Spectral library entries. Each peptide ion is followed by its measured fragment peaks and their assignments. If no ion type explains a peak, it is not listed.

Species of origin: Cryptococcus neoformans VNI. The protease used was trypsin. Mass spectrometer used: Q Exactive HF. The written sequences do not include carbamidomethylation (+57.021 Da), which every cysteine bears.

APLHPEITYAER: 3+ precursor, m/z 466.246
70.0658 39 immonium P
74.0608 26 immonium T
86.0971 100 immonium L/I
110.0717 38 immonium H
136.0759 41 immonium Y
141.1024 24 a2
169.0972 12 b2
175.1192 16 y1
187.1445 7 int IT-CO
199.1080 7 int PE-CO
215.1390 7 int IT
223.1555 5 int LH-CO
227.1029 8 int PE
237.1236 12 int TY-CO
251.1505 23 int LH
265.1187 5 int TY
269.6347 8 y4²⁺
304.1617 12 y2
320.1584 4 y5²⁺
323.1711 6 b6²⁺
348.2031 23 int PLH
375.1990 55 y3
391.2451 5 a4
419.2407 14 b4
442.5670 5 y11³⁺
489.7486 11 y8²⁺
538.2626 56 y4
558.2779 7 y9²⁺
574.2979 10 int PLHPE
605.8120 3 y10-H2O²⁺
639.3094 32 y5
645.3367 10 b6
663.3459 14 y11²⁺
687.3834 5 int PLHPEI
752.3942 7 y6
758.4196 4 b7
Estimated confidence: 99%

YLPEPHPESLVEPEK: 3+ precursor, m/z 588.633
70.0656 16 immonium P
72.0813 8 immonium V
84.0447 2 immonium E-H2O
84.0811 2 immonium K-NH3
86.0968 35 immonium L/I
102.0552 1 immonium E
110.0715 2 immonium H
129.1022 4 y1-H2O
130.0860 1 y1-NH3
136.0755 60 immonium Y
147.1124 7 y1
199.1072 6 int PE-CO
201.1233 2 int SL
207.1236 2 int PH-CO
227.1022 13 int PE
229.1187 1 int VE
235.1185 21 int PH
249.1592 100 a2
258.1444 1 y2-H2O
276.1547 1 y2
277.1541 27 b2
373.2072 13 y3
461.2130 11 int PEPH
484.2407 1 y4-H2O
496.5821 6 y13³⁺
502.2507 2 y4
514.2679 3 y9²⁺
582.7975 1 y10²⁺
631.3233 20 y11²⁺
744.3696 20 y13²⁺
1027.5325 1 y9
Estimated confidence: 99%